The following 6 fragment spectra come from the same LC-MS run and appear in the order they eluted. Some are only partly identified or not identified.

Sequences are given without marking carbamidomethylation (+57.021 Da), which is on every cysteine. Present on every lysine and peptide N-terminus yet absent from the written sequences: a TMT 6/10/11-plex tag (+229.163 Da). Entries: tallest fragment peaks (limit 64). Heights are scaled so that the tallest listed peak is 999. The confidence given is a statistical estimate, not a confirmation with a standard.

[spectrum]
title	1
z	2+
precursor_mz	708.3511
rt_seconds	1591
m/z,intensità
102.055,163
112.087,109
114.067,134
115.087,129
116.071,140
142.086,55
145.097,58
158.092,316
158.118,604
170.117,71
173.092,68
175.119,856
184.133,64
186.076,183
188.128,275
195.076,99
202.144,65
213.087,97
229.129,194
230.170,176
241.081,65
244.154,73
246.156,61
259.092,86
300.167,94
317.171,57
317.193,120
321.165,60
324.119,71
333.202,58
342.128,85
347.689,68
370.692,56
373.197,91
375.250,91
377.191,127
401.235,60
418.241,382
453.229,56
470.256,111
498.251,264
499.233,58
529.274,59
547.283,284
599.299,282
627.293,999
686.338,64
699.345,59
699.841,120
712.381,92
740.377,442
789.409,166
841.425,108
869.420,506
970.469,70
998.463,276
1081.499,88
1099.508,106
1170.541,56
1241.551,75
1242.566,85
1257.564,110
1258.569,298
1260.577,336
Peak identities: imm(E) (102.055); imm(R-17) (112.087); TA-28 internal (145.097); y1-17 (158.092); TA internal (173.092); y1 (175.119); y2-17 (229.129); tag ion (230.170); EE-18 internal (241.081); y2 (246.156); EE internal (259.092); y3-17 (300.167); y3 (317.193); y4 (418.241); a3 (470.256); b3 (498.251); y5-18 (529.274); y5 (547.283); a4 (599.299); b4 (627.293); precursor-18^2+ (699.345); precursor-17^2+ (699.841); a5 (712.381); b5 (740.377); y7 (789.409); a6 (841.425); b6 (869.420); a7 (970.469); b7 (998.463); b8-18 (1081.499); b8 (1099.508); b9 (1170.541)
Proposed peptide: D[Dehydrated]GNELEETAAR
Confidence: 0.90
Molecular formula: C55[13C]4H95N16[15N]O23
Theoretical neutral mass: 1414.6891 Da
Backbone bonds with an ion: 8 of 10
From protein: Titin (Ttn, A2ASS6)
Protein positions: 26533-26543
Observed mass: 1414.688 Da
Order not shown by the fragments: D1-N3

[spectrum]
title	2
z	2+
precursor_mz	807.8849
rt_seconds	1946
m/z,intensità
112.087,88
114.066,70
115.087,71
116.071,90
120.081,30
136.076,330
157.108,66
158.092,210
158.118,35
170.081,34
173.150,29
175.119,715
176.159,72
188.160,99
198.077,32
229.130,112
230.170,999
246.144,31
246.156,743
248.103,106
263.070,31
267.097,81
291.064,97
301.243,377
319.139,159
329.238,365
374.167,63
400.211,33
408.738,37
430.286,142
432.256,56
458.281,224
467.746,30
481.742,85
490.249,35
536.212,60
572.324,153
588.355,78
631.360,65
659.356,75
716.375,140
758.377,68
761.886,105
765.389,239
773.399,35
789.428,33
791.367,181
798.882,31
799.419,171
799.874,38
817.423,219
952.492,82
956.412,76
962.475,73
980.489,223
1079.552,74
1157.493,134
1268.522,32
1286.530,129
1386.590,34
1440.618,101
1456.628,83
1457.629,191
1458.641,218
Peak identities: none made
Proposed peptide: not identified
Observed mass: 1613.755 Da

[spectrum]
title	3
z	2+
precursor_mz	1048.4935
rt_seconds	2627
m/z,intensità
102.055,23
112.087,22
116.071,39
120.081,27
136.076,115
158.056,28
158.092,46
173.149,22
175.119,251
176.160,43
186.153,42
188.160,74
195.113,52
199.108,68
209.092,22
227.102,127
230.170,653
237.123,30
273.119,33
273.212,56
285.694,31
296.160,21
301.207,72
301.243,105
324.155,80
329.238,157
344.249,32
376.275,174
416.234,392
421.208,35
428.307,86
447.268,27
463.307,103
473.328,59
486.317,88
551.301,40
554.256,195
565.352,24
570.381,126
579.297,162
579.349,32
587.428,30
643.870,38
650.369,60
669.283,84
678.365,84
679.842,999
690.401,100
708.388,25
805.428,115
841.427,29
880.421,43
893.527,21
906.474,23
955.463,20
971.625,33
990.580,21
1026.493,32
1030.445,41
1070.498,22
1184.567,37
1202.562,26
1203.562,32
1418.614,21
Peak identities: imm(E) (102.055); imm(Y) (136.076); tag ion (230.170); a1 (273.212); b1 (301.207); y1 (376.275); b2 (416.234); y2 (463.307); a3 (551.301); b3 (579.297); a4 (650.369); b4 (678.365); b5 (841.427); y5-17 (880.421); b6 (955.463); y6 (1026.493); b7 (1070.498); y9 (1418.614)
Proposed peptide: ADYVYNDEW[Dioxidation]SESK
Confidence: 0.85
Molecular formula: C87[13C]8H136N18[15N]2O33
Theoretical neutral mass: 2094.9788 Da
Backbone bonds with an ion: 9 of 12
From protein: Isoform 3 of Titin (Ttn, A2ASS6-3)
Protein positions: 3627-3639
Observed mass: 2094.972 Da
Order not shown by the fragments: E8-E11

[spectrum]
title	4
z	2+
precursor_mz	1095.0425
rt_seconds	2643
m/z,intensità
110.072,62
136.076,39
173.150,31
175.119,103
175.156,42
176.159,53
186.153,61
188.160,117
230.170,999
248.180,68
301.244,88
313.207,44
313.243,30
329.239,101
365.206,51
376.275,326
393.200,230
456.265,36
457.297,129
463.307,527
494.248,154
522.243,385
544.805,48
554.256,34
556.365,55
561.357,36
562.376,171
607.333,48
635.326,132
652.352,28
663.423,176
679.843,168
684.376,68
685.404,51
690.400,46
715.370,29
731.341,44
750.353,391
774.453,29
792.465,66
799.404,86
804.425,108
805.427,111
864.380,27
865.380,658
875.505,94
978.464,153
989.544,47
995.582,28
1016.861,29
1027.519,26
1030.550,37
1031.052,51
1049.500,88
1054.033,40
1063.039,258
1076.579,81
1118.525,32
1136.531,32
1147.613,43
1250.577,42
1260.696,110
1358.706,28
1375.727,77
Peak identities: tag ion (230.170); a1 (365.206); y1 (376.275); b1 (393.200); y2 (463.307); a2 (494.248); b2 (522.243); y3 (562.376); a3 (607.333); b3 (635.326); y4 (663.423); b4 (750.353); y5-18 (774.453); y5 (792.465); b5 (865.380); y6-64 (875.505); b6 (978.464); y7-64 (989.544); b7 (1049.500); precursor-64^2+ (1063.039); y8-64 (1076.579); b8-18 (1118.525); b8 (1136.531); y9-64 (1147.613); b9 (1250.577); y10-64 (1260.696); y11-64 (1375.727)
Proposed peptide: M[Dioxidation]EIDDLASNM[Oxidation]ETVSK
Confidence: 0.90
Molecular formula: C84[13C]8H155N19[15N]2O35S2
Theoretical neutral mass: 2188.0645 Da
Backbone bonds with an ion: 14 of 14
From protein: Myosin-4 (Myh4, Q5SX39)
Protein positions: 1230-1244
Observed mass: 2188.070 Da
Order not shown by the fragments: none

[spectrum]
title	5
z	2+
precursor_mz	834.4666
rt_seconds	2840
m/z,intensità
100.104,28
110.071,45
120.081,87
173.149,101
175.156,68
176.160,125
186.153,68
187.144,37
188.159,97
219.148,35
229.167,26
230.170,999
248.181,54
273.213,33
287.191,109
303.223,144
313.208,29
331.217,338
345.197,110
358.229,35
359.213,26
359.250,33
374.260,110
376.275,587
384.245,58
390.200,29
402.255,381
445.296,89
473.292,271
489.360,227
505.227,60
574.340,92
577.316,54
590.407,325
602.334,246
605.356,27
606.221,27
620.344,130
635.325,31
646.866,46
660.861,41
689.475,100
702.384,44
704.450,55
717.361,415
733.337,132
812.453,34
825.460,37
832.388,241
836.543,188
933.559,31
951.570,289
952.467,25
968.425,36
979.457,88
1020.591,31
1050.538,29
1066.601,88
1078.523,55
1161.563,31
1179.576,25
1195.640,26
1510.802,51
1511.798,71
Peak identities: imm(F) (120.081); tag ion (230.170); a1 (303.223); b1 (331.217); y1-17 (359.250); a2 (374.260); y1 (376.275); b2-18 (384.245); b2 (402.255); a3 (445.296); b3 (473.292); y2 (489.360); a4 (574.340); y3 (590.407); b4 (602.334); y4 (689.475); b5 (717.361); precursor-18^2+ (825.460); b6 (832.388); y5 (836.543); y6-18 (933.559); y6 (951.570); b7 (979.457); y7 (1066.601); b8 (1078.523); b9-18 (1161.563); b9 (1179.576); y8 (1195.640)
Proposed peptide: TAAEN[Deamidated]DFVTLK
Confidence: 0.99
Molecular formula: C69[13C]8H124N14[15N]2O24
Theoretical neutral mass: 1666.9183 Da
Backbone bonds with an ion: 10 of 10
From protein: Keratin, type II cytoskeletal 2 epidermal (KRT2, P35908)
Protein positions: 276-286
Observed mass: 1666.919 Da
Order not shown by the fragments: none

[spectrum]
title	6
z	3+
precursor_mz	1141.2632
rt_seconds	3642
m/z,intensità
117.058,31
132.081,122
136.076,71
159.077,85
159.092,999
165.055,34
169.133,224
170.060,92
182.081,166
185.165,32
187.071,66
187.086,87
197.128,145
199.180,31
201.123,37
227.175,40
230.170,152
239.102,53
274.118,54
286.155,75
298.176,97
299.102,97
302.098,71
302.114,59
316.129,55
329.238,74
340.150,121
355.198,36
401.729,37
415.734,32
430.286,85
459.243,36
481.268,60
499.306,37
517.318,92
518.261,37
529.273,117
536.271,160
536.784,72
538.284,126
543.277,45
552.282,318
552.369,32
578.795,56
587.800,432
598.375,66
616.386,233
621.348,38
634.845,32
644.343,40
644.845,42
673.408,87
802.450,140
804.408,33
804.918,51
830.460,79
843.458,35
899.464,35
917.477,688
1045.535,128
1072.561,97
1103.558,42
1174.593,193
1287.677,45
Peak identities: imm(Y) (136.076); TG internal (159.077); imm(W) (159.092); PV-28 internal (169.133); y1 (182.081); GE internal (187.071); PV internal (197.128); IL-28 internal (199.180); VT internal (201.123); IL internal (227.175); tag ion (230.170); y2 (239.102); DW-28 internal (274.118); VW internal (286.155); PVT internal (298.176); GED internal (302.098); DW internal (302.114); WE internal (316.129); b1 (329.238); y3 (340.150); PVTG internal (355.198); b2 (430.286); b3-18 (499.306); b3 (517.318); y5-18 (518.261); y5 (536.271); PPK internal (552.369); b4-18 (598.375); b4 (616.386); b5 (673.408); b6 (802.450); PPKYD internal (830.460); b7-18 (899.464); b7 (917.477); b8 (1103.558); b9 (1174.593); b10 (1287.677)
Proposed peptide: VTSVGEDWAILVWEPPKYDGGQPVTGY
Confidence: 0.99
Molecular formula: C154[13C]8H239N33[15N]2O46
Theoretical neutral mass: 3420.7648 Da
Backbone bonds with an ion: 14 of 26
From protein: Myosin-binding protein C, fast-type (Mybpc2, Q5XKE0)
Protein positions: 642-668
Observed mass: 3420.768 Da
Order not shown by the fragments: L11-Q22, P23-V24

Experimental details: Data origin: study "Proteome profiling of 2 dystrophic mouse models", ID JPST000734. Material from Mus musculus was analysed. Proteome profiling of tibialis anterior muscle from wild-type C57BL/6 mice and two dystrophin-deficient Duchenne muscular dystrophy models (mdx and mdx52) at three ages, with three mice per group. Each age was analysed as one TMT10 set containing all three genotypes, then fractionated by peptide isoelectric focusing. Sample conditions: strain: C57BL/6 background; material: tibialis anterior muscle; health: mixed: healthy and Duchenne muscular dystrophy models; time: 16 weeks of age; multiplexed genotypes: wild type, mdx, mdx52 (3 mice each); fraction: IEF fraction 10. The peptides result from digestion with trypsin. Instrument: Q Exactive, HCD.